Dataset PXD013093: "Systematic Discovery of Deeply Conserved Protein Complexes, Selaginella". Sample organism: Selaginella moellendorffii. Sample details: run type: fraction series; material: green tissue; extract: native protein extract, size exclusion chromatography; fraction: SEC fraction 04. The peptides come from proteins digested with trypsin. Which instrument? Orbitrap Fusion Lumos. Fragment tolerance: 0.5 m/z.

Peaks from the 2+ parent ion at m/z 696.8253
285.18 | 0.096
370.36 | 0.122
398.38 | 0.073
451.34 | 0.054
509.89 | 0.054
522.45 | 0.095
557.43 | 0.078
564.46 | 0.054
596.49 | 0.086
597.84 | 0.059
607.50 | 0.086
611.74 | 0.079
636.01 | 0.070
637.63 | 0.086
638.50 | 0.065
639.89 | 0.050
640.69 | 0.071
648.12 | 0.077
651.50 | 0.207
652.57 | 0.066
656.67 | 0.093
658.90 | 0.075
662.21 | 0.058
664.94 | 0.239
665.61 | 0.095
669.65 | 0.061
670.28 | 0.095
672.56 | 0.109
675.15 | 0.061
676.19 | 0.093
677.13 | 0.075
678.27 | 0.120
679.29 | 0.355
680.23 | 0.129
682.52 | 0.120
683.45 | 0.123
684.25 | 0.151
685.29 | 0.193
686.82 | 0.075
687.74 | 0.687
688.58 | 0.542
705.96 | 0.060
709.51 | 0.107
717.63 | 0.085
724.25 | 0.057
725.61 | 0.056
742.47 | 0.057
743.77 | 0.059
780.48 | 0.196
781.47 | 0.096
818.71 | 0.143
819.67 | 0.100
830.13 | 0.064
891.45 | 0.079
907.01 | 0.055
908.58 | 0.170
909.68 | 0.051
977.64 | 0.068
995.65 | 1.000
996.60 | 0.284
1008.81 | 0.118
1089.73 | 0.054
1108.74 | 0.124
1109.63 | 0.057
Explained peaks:
451.34 → y(3) +M[Oxidation]ER
522.45 → y(4) +A
651.50 → y(5) +E
780.48 → y(6) +E
908.58 → y(7) +Q
995.65 → y(8) +S
1108.74 → y(9) +I
398.38 → b(4)
742.47 → b(7) +SQE
1089.73 → b(10) +EAM[Oxidation]
891.45 → y(7)-NH3
977.64 → y(8)-H2O
596.49 → b(6)-NH3
725.61 → b(7)-NH3
370.36 → a(4)
687.74 → prec-H2O(2+)
652.57 → y(5) M+1
781.47 → y(6) M+1
909.68 → y(7) M+1
996.60 → y(8) M+1
1109.63 → y(9) M+1
Match: LGNISQEEAM[Oxidation]ER, firm, 99%
Formula: C55H93N17O23S | Explained intensity: 44% | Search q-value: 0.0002 | Observed mass: 1391.636 Da